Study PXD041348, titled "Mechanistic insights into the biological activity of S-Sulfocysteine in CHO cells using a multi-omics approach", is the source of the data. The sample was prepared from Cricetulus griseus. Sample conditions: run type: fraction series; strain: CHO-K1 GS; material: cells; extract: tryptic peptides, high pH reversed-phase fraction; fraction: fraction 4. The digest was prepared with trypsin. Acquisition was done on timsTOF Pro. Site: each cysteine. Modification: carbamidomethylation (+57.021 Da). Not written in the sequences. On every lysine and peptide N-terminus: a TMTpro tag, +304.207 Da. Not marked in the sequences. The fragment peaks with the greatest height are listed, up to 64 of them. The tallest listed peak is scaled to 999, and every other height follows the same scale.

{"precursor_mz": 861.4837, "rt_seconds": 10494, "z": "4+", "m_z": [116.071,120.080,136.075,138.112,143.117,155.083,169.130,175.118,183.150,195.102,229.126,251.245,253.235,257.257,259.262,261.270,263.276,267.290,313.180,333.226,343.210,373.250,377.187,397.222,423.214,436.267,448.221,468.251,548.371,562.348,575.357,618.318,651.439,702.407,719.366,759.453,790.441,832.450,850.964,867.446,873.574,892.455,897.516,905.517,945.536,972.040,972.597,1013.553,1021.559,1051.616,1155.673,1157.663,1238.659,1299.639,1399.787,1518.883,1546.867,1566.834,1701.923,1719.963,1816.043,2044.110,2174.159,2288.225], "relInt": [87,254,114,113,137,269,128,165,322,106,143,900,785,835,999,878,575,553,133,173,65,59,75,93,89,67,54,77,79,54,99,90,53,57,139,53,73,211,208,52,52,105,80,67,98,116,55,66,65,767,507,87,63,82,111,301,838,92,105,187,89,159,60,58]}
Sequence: CGPKPPPGFPGLETMLPLLLTAVSEGR - secure, 99%
Mods: only the fixed ones; Chemical formula: C144[13C]14H258N34[15N]4O42S2; Theoretical neutral mass: 3441.9013 Da; Error: +1.3 ppm; Bonds covered: 13 of 26; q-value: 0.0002; Residues whose order the peaks leave open: C1-K4, P5-G8, P10-G11, L12-E13, M15-L16, P17-L18, A22-V23, S24-G26
Labelled peaks: Imm-F 120.08; y_1 175.12; y_4 448.22; y_6 618.32; y_7 719.37; y_8 832.45; b_11^2 850.96; y_9 945.54; b_13^2 972.04; b_14-H2O^2 1013.55; b_4 1051.62; y_11 1155.67; b_8 1399.79; b_9 1546.87; b_14 2044.11; b_16 2288.23